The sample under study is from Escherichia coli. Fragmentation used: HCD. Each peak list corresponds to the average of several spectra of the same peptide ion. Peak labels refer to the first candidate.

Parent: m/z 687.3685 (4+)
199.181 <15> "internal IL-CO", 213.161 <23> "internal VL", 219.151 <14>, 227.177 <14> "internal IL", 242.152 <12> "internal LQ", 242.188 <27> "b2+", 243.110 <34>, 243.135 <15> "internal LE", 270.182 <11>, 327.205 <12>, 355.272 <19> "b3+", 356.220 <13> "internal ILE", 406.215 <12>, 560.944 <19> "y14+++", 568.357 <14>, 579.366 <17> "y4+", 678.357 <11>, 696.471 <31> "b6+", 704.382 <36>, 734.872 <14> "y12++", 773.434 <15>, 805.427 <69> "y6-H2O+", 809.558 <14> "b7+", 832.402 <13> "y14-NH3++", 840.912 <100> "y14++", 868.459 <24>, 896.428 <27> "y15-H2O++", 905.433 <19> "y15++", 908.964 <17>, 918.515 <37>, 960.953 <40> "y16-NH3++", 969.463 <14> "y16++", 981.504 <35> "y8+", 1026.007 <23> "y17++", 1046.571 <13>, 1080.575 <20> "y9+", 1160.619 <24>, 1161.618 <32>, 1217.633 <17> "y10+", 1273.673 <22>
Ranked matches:
* LKILEVLQEPDNHHVSAEDLYKR: very high, 99%
Modifications: none
Calculated monoisotopic mass: 2745.4450 Da
Explained intensity: 65%
Bonds covered: 11 of 22
Source protein: Ferric uptake regulation protein (fur, P0A9A9)
Protein positions: 20-42
Order taken from the database: L1-K2, L4-V6, P10-D11, N12-H13, S16-D19, L20-R23